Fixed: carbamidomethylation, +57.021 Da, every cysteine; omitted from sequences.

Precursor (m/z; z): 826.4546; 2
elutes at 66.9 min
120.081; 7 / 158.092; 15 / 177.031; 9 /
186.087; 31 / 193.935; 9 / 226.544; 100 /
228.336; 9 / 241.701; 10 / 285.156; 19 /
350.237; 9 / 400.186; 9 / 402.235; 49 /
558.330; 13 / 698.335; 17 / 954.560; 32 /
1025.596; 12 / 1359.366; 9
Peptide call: NAVDLNAPSVIGVPASK
Reliability: 90%
Mods: none
Elemental formula: C72H122N20O24
Mass error: +0.3 ppm
Protein: Sugar ABC transporter substrate-binding protein (CBS1_02555, A0ABX5QQX7)
Residues whose order the peaks leave open: N1-A2, L5-N6, P8-I11, G12-V13, P14-K17
Peaks accounted for: y(4)+ (402.235), y(10)+ (954.560), b(2)+ (186.087), b(3)+ (285.156), b(7)+ (698.335), a(2)+ (158.092), y(6)+ (558.330), y(11)+ (1025.596), b(4)+ (400.186)

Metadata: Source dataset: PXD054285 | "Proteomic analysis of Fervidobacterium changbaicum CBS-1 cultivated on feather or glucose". The sample was prepared from Fervidobacterium changbaicum. Conditions of this sample: strain: CBS-1; genome: CP026721. Proteins were cut into peptides with trypsin. For these measurements the instrument was Orbitrap Exploris 480.